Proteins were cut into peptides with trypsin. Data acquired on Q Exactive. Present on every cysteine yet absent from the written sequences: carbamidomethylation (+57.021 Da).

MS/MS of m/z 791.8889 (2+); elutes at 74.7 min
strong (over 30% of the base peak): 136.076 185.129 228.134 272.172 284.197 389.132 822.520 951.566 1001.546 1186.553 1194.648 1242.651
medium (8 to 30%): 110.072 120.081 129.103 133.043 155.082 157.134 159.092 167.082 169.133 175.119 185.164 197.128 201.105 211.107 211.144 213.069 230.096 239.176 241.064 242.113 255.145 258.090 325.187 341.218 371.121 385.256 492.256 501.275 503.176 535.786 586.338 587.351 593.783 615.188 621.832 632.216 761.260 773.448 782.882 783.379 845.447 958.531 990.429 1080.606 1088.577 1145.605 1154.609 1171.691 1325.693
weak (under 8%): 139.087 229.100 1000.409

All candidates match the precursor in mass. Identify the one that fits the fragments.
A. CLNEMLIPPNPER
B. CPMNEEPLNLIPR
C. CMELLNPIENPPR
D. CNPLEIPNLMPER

CPMNEEPLNLIPR, listed as B. Count of matched b and y ions: 1 for A, 13 for B, 2 for C and 1 for D.

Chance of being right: 99%
Assigned peaks: y(1) at 175.119; y(2) at 272.172; y(3) at 385.256; y(7) at 822.520; y(8) at 951.566; y(9) at 1080.606; y(10) at 1194.648; y(11) at 1325.693; b(2) at 258.090; b(3) at 389.132; b(4) at 503.176; b(5) at 632.216; b(6) at 761.260; y(2)-NH3 at 255.145; b(3)-H2O at 371.121; b(5)-NH3 at 615.188; a(1) at 133.043; a(2) at 230.096; precursor-H2O++ at 782.882; precursor-NH3++ at 783.379; internal PLN at 325.187; internal LNL at 341.218